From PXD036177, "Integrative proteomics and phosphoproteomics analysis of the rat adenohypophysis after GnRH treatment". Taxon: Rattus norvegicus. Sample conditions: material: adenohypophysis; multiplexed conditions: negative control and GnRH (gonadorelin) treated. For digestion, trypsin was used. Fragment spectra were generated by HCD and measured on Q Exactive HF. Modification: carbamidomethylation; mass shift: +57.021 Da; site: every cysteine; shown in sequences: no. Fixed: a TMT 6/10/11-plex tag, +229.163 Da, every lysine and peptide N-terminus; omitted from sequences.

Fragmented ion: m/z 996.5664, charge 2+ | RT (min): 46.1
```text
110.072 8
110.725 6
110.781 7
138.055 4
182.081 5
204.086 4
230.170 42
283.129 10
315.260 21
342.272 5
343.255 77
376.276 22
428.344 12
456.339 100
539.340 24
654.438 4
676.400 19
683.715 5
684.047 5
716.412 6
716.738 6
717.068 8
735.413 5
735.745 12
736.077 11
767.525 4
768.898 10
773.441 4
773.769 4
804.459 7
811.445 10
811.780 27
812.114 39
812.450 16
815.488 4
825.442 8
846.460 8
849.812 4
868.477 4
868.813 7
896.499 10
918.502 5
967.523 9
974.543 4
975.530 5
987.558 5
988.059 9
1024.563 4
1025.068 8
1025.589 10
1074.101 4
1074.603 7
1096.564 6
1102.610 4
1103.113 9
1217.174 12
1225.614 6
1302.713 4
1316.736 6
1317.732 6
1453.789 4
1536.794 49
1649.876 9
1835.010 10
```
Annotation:
110.072: immonium H
230.170: tag ion
315.260: a1+
343.255: b1+
376.276: y1+
428.344: a2+
456.339: b2+
539.340: y2+
654.438: b4+
676.400: y3+
767.525: b5+
768.898: y10++
804.459: y4+
825.442: y11++
967.523: y5+
987.558: parent-H2O++
988.059: parent-NH3++
1096.564: y6+
1225.614: y7+
1316.736: b9+
1317.732: b9+ isotope
1453.789: b10+
1536.794: y10+
1649.876: y11+
Best candidate: IIPTLEEYQHYK
Posterior probability: 99%
Error: +2.5 ppm | Backbone bonds with an ion: 10 of 11 | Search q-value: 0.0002 | Protein match: Heterogeneous nuclear ribonucleoprotein K (Hnrnpk, A0A8L2QEP8) | Location: 104-115 | Protein's organism: Rattus norvegicus | Residues the ladder does not order: P3-T4